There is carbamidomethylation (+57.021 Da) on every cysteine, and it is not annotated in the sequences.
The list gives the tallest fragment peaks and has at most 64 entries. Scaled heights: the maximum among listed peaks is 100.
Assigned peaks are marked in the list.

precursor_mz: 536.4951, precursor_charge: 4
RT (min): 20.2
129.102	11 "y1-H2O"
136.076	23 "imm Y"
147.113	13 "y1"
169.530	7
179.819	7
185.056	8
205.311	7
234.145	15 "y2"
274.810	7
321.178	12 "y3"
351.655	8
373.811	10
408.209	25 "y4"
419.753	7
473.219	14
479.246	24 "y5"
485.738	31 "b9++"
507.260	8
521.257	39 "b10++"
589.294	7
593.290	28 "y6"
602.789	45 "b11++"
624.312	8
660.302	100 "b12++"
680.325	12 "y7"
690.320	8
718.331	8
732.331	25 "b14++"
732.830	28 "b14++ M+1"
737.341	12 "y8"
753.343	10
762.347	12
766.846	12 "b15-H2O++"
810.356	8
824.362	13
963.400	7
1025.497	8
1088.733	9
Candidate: GPREASTRDAYDSGSNASSSK, 99%
Modifications: none; Calculated monoisotopic mass: 2141.9574 Da; Mass error: -2.8 ppm; Cleavages seen: 12 of 20; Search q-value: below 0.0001; Protein's organism: Trichoplusia ni; Neutral mass: 2141.951 Da

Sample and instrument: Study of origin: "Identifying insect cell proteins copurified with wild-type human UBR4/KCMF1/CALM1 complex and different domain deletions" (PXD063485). Derived from Trichoplusia ni. The sample: strain: High Five cells; material: purified recombinant human UBR4/KCMF1/CALM1 complex with copurified insect proteins; extract: HisTrap affinity and size-exclusion purification. Cleaved with trypsin. Acquired on Orbitrap Exploris 480 with HCD.